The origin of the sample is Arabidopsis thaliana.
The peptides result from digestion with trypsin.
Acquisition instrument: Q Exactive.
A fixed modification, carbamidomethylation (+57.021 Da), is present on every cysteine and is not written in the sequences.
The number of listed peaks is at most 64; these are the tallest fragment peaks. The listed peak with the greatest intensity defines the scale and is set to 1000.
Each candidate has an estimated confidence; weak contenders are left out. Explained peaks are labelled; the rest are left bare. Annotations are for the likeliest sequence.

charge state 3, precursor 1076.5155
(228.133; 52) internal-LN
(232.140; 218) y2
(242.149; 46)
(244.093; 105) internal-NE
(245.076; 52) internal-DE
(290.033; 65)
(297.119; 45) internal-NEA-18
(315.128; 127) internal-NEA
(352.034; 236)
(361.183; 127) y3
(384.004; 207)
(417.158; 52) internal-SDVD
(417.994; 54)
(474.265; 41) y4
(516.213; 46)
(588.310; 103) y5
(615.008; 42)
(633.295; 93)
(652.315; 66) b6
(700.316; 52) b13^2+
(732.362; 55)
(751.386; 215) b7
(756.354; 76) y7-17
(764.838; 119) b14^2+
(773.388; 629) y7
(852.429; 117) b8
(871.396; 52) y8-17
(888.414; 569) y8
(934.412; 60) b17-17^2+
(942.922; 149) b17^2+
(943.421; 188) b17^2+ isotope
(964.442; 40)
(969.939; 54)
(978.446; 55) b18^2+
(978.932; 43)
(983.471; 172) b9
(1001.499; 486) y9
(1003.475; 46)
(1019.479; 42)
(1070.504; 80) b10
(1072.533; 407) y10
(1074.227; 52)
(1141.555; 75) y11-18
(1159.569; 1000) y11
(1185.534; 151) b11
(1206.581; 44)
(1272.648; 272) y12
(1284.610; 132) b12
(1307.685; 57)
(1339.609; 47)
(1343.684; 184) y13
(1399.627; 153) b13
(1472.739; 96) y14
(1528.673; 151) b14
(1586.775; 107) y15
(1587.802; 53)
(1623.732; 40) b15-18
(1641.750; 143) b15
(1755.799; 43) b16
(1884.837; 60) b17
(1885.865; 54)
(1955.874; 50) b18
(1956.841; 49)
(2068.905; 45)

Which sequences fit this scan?
SRGFGFVTMSDVDELNEAISALDGQNLEGR - high

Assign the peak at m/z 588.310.
You are looking at y5 at m/z 588.310, which corresponds to the last 5 residues (NLEGR), charge 1+.